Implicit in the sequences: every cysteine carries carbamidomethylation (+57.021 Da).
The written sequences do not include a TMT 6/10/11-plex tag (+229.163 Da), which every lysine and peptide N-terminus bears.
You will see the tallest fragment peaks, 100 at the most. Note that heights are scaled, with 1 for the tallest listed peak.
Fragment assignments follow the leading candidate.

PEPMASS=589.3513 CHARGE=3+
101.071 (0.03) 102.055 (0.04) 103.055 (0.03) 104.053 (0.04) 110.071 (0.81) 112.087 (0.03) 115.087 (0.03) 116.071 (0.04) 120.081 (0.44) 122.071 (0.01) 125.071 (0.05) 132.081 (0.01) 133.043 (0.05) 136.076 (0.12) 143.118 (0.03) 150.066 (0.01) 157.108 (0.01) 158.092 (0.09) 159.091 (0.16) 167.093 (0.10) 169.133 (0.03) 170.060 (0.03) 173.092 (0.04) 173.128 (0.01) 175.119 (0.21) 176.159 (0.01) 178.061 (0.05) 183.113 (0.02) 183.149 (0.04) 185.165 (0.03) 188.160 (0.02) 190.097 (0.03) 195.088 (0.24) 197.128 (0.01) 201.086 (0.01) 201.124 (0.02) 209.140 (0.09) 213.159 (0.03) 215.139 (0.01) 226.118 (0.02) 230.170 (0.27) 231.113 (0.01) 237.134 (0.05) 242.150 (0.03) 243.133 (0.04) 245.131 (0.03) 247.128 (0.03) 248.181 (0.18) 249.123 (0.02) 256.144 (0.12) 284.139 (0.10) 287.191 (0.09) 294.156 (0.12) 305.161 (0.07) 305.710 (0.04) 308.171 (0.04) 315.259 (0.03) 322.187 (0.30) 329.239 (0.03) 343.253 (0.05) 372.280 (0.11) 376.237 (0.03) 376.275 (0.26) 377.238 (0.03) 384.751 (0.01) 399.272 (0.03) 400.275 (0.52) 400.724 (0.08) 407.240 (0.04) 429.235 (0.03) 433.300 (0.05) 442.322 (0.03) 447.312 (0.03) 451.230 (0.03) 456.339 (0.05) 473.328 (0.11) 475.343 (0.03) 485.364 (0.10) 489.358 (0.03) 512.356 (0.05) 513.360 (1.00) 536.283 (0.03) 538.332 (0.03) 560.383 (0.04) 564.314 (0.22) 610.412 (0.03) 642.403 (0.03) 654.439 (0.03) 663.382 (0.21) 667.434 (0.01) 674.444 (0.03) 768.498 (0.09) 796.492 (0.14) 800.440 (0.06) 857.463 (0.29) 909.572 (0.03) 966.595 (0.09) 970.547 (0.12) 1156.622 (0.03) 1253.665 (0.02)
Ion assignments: 175.119 [y1]; 322.187 [y2]; 451.230 [y3]; 226.118 [y3^2]; 564.314 [y4]; 663.382 [y5]; 800.440 [y6]; 400.724 [y6^2]; 857.463 [y7]; 429.235 [y7^2]; 970.547 [y8]; 1156.622 [y9]; 287.191 [b1]; 400.275 [b2]; 513.360 [b3]; 610.412 [b4]; 796.492 [b5]; 909.572 [b6]; 966.595 [b7]; 157.108 [y1-H2O]; 158.092 [y1-NH3]; 305.161 [y2-NH3]; 372.280 [a2]; 485.364 [a3]; 768.498 [a5]; 167.093 [int. GH-CO]; 185.165 [int. VL-CO]; 195.088 [int. GH]; 209.140 [int. HV-CO]; 213.159 [int. VL]; 215.139 [int. LE-CO]; 237.134 [int. HV]; 243.133 [int. LE]; 256.144 [int. PW-CO]; 284.139 [int. PW]; 294.156 [int. GHV]; 308.171 [int. LGH]; 407.240 [int. LGHV]; 102.055 [immonium E]; 110.071 [immonium H]; 112.087 [immonium R-NH3]; 120.081 [immonium F]; 159.091 [immonium W]; 230.170 [cleaved tag]
Shortlist:
1. GLIPWLGHVLEFR (almost certain, 99%)
Explained intensity: 75%; Cleavages seen: 12 of 12; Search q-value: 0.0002; Protein: Cytochrome P450 family 8 subfamily B member 1 (CYP8B1, A0A669BCE5); Protein positions: 48-60; Taxon: Oreochromis niloticus; Neutral mass: 1765.032 Da; Residues the ladder does not order: none

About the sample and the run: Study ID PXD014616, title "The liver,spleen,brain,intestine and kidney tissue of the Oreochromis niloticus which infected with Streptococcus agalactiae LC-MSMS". This one is from Oreochromis niloticus niloticus. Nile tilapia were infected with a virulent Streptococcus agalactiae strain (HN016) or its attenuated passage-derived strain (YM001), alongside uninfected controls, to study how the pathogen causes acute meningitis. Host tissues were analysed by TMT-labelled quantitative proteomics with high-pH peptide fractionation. Sample details: fraction: 10. Proteins were proteolysed with trypsin. Instrument = Q Exactive; fragmentation = HCD.